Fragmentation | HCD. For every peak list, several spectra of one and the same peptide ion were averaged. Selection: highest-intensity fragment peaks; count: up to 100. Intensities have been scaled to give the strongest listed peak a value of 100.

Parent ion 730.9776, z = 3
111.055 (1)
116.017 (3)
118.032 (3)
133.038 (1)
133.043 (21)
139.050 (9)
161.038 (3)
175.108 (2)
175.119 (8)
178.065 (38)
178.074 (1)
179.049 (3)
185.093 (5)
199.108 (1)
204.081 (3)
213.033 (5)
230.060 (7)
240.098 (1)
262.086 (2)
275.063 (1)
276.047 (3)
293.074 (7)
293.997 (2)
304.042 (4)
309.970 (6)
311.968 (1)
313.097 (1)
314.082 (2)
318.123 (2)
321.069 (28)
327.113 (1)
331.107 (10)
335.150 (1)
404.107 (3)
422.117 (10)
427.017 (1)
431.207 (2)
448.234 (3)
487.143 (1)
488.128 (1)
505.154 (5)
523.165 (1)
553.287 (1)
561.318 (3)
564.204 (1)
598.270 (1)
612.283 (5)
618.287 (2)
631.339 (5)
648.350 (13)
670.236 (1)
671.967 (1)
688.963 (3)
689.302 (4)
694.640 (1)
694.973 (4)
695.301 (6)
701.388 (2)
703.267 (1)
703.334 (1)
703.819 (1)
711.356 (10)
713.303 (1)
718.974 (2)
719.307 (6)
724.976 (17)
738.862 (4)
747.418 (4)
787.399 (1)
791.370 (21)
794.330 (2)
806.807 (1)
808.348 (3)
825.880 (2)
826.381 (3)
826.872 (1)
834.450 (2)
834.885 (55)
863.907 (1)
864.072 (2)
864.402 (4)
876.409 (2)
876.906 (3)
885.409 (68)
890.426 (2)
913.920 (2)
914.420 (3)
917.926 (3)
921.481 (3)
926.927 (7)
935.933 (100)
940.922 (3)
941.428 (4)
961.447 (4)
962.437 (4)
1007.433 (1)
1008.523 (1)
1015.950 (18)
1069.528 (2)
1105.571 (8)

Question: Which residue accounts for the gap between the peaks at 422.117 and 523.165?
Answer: Spacing 101.048 -> threonine (T), residue mass 101.048.

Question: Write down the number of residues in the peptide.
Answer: 18 residues.

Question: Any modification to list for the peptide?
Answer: Yes, namely carbamidomethylation on C1, carbamidomethylation on C2, carbamidomethylation on C6, carbamidomethylation on C7 and carbamidomethylation on C17.

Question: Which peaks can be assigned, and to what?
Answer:
y1 +R: 175.119
y2 +C[Carbamidomethyl]: 335.150
y3 +L: 448.234
y4 +L: 561.318
y5 +S: 648.350
y6 +V: 747.418
y7 +S: 834.450
y8 +S: 921.481
y9 +S: 1008.523
y10 +P: 1105.571
y10²⁺: 553.287
y11²⁺ +R: 631.339
y12²⁺ +C[Carbamidomethyl]: 711.356
y13²⁺ +C[Carbamidomethyl]: 791.370
y14²⁺ +S: 834.885
y15²⁺ +T: 885.409
y16²⁺ +T: 935.933
y17²⁺ +C[Carbamidomethyl]: 1015.950
b2 +C[Carbamidomethyl]C[Carbamidomethyl]: 321.069
b3 +T: 422.117
b4 +T: 523.165
y2-NH3: 318.123
y3-NH3: 431.207
y14-H2O²⁺: 825.880
y15-H2O²⁺: 876.409
y16-H2O²⁺: 926.927
y17-NH3²⁺: 1007.433
b3-H2O: 404.107
b4-H2O: 505.154
b11-H2O²⁺: 670.236
b14-H2O²⁺: 806.807
a1: 133.043
a2: 293.074
p-H2O³⁺: 724.976
PS internal: 185.093
C[Carbamidomethyl]T internal: 262.086
SC[Carbamidomethyl]C[Carbamidomethyl]R internal: 564.204
y14-H2O²⁺+i: 826.381
y14-H2O²⁺+2i: 826.872
y15-H2O²⁺+i: 876.906

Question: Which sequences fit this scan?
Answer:
#1 C[Carbamidomethyl]C[Carbamidomethyl]TTSC[Carbamidomethyl]C[Carbamidomethyl]RPSSSVSLLC[Carbamidomethyl]R (prob. 0.99)

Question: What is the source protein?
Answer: Keratin-associated protein 10-8 (KRTAP10-8, P60410), residues 197 to 214 (not unique: other genes encoding it, 7).

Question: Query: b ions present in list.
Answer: b2, b3 and b4.

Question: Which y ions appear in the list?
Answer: y1, y2, y3, y4, y5, y6, y7, y8, y9, y10, y11, y12, y13, y14, y15, y16 and y17.

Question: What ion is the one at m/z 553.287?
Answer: The peak at m/z 553.287 is y10²⁺: the last 10 residues (PSSSVSLLCR), charge 2+.